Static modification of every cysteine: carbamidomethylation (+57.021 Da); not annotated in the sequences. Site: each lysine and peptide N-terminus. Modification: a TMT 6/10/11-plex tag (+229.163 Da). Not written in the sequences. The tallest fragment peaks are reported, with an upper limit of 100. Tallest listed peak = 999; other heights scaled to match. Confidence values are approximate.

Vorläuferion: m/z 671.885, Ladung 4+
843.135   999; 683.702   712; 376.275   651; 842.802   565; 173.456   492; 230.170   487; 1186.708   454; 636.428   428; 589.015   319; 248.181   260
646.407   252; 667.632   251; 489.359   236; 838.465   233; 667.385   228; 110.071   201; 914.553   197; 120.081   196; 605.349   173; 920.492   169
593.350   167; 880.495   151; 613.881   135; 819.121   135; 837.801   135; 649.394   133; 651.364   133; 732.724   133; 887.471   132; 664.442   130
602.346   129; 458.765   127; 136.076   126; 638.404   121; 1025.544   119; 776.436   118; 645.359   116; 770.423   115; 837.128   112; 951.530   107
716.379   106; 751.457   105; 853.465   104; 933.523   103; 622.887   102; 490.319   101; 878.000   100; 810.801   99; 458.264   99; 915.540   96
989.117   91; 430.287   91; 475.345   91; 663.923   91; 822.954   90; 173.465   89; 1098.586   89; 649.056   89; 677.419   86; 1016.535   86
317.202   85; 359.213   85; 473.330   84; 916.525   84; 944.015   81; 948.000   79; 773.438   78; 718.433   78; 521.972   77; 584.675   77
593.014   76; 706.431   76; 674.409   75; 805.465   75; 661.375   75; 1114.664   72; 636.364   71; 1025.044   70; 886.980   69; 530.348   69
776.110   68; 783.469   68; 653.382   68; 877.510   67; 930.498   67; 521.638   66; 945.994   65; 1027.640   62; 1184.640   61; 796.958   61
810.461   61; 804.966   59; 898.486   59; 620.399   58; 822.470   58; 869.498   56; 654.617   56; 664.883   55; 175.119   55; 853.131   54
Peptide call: EFVISDRKELEEDFIK (99%)
PTMs: only the fixed ones
Theoretical neutral mass: 2683.5041 Da
Intensity explained: 38%
Cleavages seen: 12 of 15
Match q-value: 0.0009
Protein match: Coactosin-like protein (COTL1, Q14019)
Location: 111-126
Organism: Homo sapiens
Precursor neutral mass: 2683.511 Da
Matched peaks:
F immonium 120.081
whole tag 230.170
b1 359.213
y1 376.275
y2 489.359
b9³⁺ 521.638
b9³⁺ isotope 521.972
y10³⁺ 589.015
b11³⁺ 602.346
b3 605.349
y3 636.428
b12³⁺ 645.359
precursor-H2O⁴⁺ 667.385
precursor-NH3⁴⁺ 667.632
b13³⁺ 683.702
b4 718.433
b14³⁺ 732.724
y4 751.457
b15³⁺ 770.423
b9-NH3²⁺ 773.438
y15³⁺ 776.110
y9²⁺ 804.966
b5 805.465
y5 880.495
b6 920.492
b13-NH3²⁺ 1016.535
b13²⁺ 1025.044
b13²⁺ isotope 1025.544
b14²⁺ 1098.586

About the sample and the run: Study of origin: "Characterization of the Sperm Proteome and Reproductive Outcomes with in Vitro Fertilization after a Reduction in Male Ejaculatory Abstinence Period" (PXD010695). Species: Homo sapiens. Sperm proteins digested with trypsin; label-free LC-MS/MS proteomics and analysis of lysine modifications (trimethyl, butyryl, propionyl, malonyl). The protein sample was treated with trypsin for digestion. Note that the data were acquired on Orbitrap Fusion with HCD fragmentation.